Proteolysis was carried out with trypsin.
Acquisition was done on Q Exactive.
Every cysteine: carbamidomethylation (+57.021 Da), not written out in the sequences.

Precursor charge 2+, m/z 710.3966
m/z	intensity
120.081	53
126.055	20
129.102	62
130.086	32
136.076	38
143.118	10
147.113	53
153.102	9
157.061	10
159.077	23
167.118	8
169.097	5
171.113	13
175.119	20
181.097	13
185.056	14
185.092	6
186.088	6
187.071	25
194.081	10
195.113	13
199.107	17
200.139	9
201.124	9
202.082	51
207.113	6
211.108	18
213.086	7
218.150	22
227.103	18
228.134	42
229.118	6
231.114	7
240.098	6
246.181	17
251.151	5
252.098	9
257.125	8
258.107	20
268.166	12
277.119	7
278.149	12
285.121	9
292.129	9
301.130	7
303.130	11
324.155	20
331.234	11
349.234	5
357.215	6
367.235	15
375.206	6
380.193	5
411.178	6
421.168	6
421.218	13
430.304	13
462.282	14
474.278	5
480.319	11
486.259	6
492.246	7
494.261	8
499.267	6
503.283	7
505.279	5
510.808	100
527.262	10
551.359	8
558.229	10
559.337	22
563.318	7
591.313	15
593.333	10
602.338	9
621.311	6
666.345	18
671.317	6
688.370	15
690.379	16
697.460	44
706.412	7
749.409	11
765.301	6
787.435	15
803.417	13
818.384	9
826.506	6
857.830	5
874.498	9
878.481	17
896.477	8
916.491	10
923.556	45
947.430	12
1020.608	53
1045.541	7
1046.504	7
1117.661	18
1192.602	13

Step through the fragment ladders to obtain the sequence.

Precursor m/z 710.3966 at 2+ works out to 1418.779 Da neutral mass.

y ions in order from the C-terminus, measured from water plus a proton (19.018):
y1 147.113: +128.095 = K
y2 218.150: +71.037 = A
y3 331.234: +113.084 = L/I
y4 430.304: +99.070 = V
y ion 697.460: +267.156 = unidentified residues
y ion 826.506: +129.046 = E
y ion 923.556: +97.050 = P
y ion 1020.608: +97.052 = P
y ion 1117.661: +97.053 = P
Mass difference, last y ion to MH+: 302.12 = unidentified residues

From a start of one proton (1.007), the b ions read from the N-terminal end:
b2 202.082: +201.075 = a mass that would fit N + S
b3 303.130: +101.048 = T

So far the sequence reads [gap 201.075]TPPPE[gap 267.156]VLAK, with masses in place of the unread parts. Each L may be isoleucine.

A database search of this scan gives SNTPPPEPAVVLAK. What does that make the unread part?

201.075 = SN (calculated 201.075)
267.156 = PAV (calculated 267.158)
Total: 1418.777 Da calculated, 1418.779 Da from the precursor.

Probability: 0.99
Explained peaks: [(510.81, "y10^2"), (129.10, "y1-H2O"), (1020.61, "y10"), (147.11, "y1"), (202.08, "b2"), (923.56, "y9"), (697.46, "y7"), (130.09, "y1-NH3"), (218.15, "y2"), (559.34, "y11^2"), (324.16, "internal PPE"), (1117.66, "y11"), (367.24, "internal PAVV"), (591.31, "internal PPEPAV"), (185.06, "b2-NH3"), (462.28, "y9^2"), (430.30, "y4"), (268.17, "internal PAV"), (303.13, "b3"), (331.23, "y3"), (480.32, "internal PAVVL"), (593.33, "internal PEPAVV"), (285.12, "b3-H2O"), (200.14, "y2-H2O"), (201.12, "y2-NH3"), (494.26, "internal PEPAV"), (551.36, "internal PAVVLA"), (492.25, "internal PPEPA"), (826.51, "y8"), (349.23, "y7^2")]
Likely also present: VQFELHYQEVK (2+), giving b2 228.13, y2 246.18, y4 503.28, y5 666.35, y7 916.49, y9 1192.60